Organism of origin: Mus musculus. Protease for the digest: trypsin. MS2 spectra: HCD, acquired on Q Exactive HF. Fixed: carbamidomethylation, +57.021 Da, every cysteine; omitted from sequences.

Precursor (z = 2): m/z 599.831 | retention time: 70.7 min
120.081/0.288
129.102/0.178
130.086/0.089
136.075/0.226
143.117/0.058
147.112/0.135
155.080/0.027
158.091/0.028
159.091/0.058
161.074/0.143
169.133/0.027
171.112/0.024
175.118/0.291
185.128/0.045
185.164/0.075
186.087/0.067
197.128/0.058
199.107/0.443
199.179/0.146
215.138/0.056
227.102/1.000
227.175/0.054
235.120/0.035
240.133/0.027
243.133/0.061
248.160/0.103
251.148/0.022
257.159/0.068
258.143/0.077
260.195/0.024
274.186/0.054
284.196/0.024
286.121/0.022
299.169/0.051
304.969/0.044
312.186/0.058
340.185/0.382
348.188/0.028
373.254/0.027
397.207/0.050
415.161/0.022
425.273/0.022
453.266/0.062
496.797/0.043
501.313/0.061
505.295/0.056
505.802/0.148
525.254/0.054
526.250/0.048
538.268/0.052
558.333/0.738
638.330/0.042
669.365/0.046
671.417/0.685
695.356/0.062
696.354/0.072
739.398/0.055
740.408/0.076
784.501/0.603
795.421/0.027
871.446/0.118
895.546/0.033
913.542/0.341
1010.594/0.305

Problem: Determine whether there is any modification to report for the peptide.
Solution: No modification to report.

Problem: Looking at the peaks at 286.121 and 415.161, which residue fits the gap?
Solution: Delta = 129.040; match: glutamate (E) (residue mass 129.043).

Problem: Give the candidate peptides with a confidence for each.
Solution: GMPEILGQVVR (prob. 99%)

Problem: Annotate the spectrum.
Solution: 227.102 int PE | 558.333 y5 | 671.417 y6 | 784.501 y7 | 199.107 int PE-CO | 340.185 int PEI | 913.542 y8 | 1010.594 y9 | 175.118 y1 | 505.802 y9 2+ | 199.179 int IL-CO | 161.074 a2 | 257.159 y2-NH3 | 186.087 int GQ | 453.266 int PEIL | 501.313 y4 | 243.133 int EI | 143.117 int LG-CO | 215.138 int EI-CO | 227.175 int IL | 274.186 y2 | 299.169 int LGQ | 496.797 y9-H2O 2+ | 158.091 y1-NH3 | 373.254 y3 | 284.196 int ILG | 171.112 int LG | 415.161 b4 | 286.121 b3

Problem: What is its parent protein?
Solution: TELO2-interacting protein 2 (Tti2, Q8BGV4), residues 79 to 89.

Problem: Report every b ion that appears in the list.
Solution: b3 and b4.

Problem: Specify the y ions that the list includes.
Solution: y1, y2, y3, y4, y5, y6, y7, y8 and y9.